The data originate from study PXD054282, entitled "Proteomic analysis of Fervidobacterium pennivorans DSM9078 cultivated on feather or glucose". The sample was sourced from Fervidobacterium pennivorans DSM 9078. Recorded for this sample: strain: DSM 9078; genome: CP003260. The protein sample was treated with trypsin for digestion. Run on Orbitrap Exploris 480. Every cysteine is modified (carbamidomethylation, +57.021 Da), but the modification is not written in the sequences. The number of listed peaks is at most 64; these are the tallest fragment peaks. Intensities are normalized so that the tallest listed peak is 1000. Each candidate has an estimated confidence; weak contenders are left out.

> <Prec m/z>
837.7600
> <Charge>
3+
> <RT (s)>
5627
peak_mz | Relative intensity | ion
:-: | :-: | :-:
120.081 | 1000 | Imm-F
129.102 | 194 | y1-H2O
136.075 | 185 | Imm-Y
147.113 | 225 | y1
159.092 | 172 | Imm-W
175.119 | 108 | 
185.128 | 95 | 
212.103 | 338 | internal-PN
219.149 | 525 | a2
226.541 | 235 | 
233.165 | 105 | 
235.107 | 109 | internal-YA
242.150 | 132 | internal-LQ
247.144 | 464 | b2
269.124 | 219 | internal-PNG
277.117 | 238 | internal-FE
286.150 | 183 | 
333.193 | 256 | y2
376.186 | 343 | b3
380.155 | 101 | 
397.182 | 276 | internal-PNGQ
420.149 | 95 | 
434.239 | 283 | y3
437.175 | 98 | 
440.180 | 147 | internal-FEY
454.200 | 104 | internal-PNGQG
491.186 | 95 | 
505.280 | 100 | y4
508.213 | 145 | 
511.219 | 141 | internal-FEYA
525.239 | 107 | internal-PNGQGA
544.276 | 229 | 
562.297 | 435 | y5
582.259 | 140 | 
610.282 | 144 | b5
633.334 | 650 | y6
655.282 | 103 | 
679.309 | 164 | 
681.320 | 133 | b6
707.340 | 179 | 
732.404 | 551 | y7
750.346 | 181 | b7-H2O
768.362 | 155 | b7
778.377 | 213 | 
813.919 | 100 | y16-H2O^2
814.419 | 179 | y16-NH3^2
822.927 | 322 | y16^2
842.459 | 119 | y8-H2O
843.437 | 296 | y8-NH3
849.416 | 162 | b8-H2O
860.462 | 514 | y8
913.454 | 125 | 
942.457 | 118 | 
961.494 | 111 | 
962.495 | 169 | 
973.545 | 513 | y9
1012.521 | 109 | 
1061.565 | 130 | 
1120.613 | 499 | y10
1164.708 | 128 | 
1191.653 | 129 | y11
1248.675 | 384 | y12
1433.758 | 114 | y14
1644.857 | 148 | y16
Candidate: VFEYAASVPNGQGAFLQVAGATWK (99%)
Mods: none
Elemental formula: C117H171N29O33
Calculated mass: 2510.2594 Da
Precursor error: -0.5 ppm
Explained intensity: 78%
Cleavages seen: 19 of 23
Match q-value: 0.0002
Protein's organism: Fervidobacterium pennivorans
Order not fixed by the main ion series: V1-F2, Y4-A5, P9-N10, G11-Q12